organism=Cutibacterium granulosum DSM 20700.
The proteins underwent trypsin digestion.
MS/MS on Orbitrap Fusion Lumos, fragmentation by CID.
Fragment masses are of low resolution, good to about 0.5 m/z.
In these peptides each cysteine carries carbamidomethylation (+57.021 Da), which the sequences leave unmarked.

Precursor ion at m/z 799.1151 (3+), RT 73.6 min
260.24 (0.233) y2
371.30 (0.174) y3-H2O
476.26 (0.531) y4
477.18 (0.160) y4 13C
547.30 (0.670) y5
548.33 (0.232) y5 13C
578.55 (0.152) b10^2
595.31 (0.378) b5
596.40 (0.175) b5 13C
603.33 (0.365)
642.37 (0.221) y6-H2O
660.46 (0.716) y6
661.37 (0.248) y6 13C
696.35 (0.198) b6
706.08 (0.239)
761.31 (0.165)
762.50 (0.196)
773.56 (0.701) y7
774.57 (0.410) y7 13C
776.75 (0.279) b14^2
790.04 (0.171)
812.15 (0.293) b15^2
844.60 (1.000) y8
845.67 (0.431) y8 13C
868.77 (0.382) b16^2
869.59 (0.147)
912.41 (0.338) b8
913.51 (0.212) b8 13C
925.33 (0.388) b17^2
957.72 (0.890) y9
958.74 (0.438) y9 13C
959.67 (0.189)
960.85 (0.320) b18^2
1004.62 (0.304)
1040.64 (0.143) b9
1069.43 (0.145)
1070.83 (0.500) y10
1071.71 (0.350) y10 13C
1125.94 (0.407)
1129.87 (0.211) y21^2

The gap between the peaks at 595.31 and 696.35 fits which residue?
Gap of 101.04 observed, consistent with residue mass 101.05 for threonine (T).

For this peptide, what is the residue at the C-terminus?
Lysine (K)

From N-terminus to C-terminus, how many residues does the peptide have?
It has 22 residues.

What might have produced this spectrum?
HGLTWTTDKDGILLALLASEIK
Certainty: 99%
Close rivals: nothing close

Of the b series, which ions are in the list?
b5, b6, b8, b9, b10, b14, b15, b16, b17 and b18.

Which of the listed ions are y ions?
y2, y4, y5, y6, y7, y8, y9, y10 and y21.